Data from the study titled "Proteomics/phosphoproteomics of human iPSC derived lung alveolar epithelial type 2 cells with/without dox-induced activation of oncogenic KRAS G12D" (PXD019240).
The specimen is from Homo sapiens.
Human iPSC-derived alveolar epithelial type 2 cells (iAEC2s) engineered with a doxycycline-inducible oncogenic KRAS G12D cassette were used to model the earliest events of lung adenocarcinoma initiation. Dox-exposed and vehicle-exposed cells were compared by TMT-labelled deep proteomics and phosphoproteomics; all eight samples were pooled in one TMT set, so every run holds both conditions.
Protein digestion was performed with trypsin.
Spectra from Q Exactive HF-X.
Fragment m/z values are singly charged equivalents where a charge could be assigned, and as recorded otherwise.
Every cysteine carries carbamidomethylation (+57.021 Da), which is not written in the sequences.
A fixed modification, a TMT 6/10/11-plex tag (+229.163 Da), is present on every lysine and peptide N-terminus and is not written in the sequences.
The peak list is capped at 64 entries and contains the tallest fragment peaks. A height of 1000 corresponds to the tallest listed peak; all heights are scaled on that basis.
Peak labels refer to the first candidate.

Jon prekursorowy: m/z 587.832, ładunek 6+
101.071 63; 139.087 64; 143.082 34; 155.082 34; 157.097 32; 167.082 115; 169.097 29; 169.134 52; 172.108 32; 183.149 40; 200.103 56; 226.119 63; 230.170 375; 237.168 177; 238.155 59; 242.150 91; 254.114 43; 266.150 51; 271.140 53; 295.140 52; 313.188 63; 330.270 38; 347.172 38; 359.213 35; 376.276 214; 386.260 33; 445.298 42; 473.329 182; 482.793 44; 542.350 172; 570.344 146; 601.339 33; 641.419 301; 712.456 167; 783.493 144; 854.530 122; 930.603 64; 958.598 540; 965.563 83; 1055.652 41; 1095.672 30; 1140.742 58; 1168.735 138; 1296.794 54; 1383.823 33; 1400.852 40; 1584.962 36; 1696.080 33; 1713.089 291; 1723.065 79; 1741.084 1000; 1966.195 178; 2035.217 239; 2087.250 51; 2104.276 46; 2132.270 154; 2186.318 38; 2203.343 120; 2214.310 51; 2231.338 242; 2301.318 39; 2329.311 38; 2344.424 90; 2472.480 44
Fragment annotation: Q immonium 101.071, internal-AA 143.082, internal-QA-CO 172.108, internal-QA 200.103, internal-PQ 226.119, whole tag 230.170, y(2)++ 237.168, internal-IQ 242.150, internal-QAA 271.140, internal-IQA 313.188, b(1)+ 359.213, y(1)+ 376.276, internal-SK 445.298, y(2)+ 473.329, y(3)-H3PO4+ 542.350, b(3)+ 601.339, y(4)-H3PO4+ 641.419, y(5)-H3PO4+ 712.456, y(6)-H3PO4+ 783.493, y(7)-H3PO4+ 854.530, a(4)+ 930.603, b(4)+ 958.598, b(5)+ 1055.652, y(9)-H3PO4+ 1095.672, a(6)+ 1140.742, b(6)+ 1168.735, b(7)+ 1296.794, b(8)+ 1383.823, a(9)+ 1713.089, b(9)-H2O+ 1723.065, b(9)+ 1741.084, b(11)+ 1966.195, b(12)-H3PO4+ 2035.217, b(13)-H3PO4+ 2132.270, b(14)-H3PO4+ 2231.338, a(14)+ 2301.318, b(14)+ 2329.311, b(15)-H3PO4+ 2344.424, b(16)-H3PO4+ 2472.480
Peptide candidates:
1) ELEKPIQSKPQS(ph)PVIQAAAVS(ph)PK - almost certain
Calculated monoisotopic mass: 3520.9483 Da | Matched intensity: 81% | Bond coverage: 12 of 22 | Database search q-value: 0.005 | Source protein: Brefeldin A-inhibited guanine nucleotide-exchange protein 2 (ARFGEF2, Q9Y6D5) | Position in protein: 207-229 | Stretches of unproven order: L2-E3, P10-Q11, S12-V14, I15-S21